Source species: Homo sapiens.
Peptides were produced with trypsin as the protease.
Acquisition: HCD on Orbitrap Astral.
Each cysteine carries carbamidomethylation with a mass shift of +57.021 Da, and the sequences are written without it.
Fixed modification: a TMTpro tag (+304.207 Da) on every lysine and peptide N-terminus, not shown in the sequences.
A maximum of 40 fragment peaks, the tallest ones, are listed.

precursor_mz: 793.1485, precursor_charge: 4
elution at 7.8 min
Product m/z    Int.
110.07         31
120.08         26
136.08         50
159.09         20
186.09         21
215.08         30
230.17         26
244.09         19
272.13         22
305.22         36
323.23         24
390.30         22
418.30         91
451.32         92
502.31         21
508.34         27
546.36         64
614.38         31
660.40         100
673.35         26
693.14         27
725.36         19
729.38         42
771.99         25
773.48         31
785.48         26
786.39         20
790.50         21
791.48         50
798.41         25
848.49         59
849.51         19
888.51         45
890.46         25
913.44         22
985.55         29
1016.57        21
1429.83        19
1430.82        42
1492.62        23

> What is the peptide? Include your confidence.
  IQNLDQSCQGTYICQAHGPWGK - very strong

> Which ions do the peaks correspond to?
imm. H 110.07 | imm. Y 136.08 | imm. W 159.09 | QG internal 186.09 | DQ internal 244.09 | tag ion 305.22 | a1 390.30 | b1 418.30 | y1 451.32 | y2 508.34 | b2 546.36 | b3 660.40 | y10(2+) 729.38 | b4 773.48 | y4 791.48 | y5 848.49 | b5 888.51 | y6 985.55 | b6 1016.57

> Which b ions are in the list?
b1, b2, b3, b4, b5 and b6.

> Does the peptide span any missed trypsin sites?
There are none.

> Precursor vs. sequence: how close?
-2.6 ppm, based on a calculated m/z of 793.1505.